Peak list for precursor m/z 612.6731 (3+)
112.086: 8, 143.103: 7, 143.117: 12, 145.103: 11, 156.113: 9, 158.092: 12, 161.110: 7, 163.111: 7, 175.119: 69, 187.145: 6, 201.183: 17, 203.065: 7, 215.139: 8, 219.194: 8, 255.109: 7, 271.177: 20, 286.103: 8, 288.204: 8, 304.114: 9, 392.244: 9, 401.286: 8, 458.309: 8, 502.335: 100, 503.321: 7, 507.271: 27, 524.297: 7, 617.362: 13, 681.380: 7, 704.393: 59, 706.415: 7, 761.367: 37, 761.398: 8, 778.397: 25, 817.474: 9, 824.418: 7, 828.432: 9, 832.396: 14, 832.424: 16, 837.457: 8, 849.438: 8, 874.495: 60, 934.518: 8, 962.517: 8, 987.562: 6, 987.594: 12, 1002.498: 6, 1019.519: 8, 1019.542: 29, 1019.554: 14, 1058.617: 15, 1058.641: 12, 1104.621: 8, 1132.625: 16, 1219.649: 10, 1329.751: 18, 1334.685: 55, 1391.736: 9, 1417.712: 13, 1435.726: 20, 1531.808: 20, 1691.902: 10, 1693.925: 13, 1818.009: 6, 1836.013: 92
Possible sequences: {"[iTRAQ8plex]-SDRDALGISDTLIR": "99%"}
Modifications: an iTRAQ 8-plex tag on the N-terminus | Molecular formula: C70[13C]7H134N23[15N]O27 | Precursor mass error: -4.4 ppm | Bond coverage: 12 of 13 | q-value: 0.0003 | Taxon: Felis catus
Fragment ions: {"112.086": "immonium R-NH3", "158.092": "y1-NH3", "175.119": "y1", "187.145": "int. TL-CO", "203.065": "int. SD", "215.139": "int. TL", "271.177": "y2-NH3", "286.103": "int. SDT-H2O", "288.204": "y2", "304.114": "int. SDT", "392.244": "b1", "401.286": "y3", "502.335": "y4", "507.271": "b2", "617.362": "y5", "704.393": "y6", "761.367": "b4-NH3", "778.397": "b4", "817.474": "y7", "849.438": "b5", "874.495": "y8", "962.517": "b6", "987.594": "y9", "1019.542": "b7", "1058.617": "y10", "1132.625": "b8", "1219.649": "b9", "1329.751": "y12", "1334.685": "b10", "1417.712": "b11-H2O", "1435.726": "b11", "1531.808": "b12-NH3", "1836.013": "parent"}

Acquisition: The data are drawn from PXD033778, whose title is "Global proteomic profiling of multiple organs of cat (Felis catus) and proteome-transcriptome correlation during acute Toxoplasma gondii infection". Taxonomy: Felis catus. Conditions of this sample: time: 7 days post-infection. The proteins had been digested by trypsin. The peptides were measured on TripleTOF 5600.